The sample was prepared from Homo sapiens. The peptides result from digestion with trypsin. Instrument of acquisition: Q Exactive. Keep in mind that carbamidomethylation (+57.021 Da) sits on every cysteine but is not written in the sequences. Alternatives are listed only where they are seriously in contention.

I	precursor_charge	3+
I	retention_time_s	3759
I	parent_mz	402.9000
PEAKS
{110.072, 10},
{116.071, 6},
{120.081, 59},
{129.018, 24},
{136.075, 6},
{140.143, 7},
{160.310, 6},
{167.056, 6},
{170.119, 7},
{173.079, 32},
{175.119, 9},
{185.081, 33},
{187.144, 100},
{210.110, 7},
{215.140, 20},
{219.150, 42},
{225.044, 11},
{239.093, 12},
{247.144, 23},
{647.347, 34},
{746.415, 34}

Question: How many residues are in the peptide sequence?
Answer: The peptide is 9 residues long.

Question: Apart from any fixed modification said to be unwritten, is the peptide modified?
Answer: Yes, the peptide is modified: a diglycine remnant of ubiquitin on K8.

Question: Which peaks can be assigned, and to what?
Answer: F immonium at 120.081, y1 at 175.119, a2 at 187.144, b2 at 215.140, int VF-CO at 219.150, int VF at 247.144, y4 at 647.347, y5 at 746.415

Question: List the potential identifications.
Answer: TIVFVETK(+114.04)R [firm]

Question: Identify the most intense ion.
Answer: m/z 187.144 is due to a2, that is, the first 2 residues (TI), charge 1+, minus CO.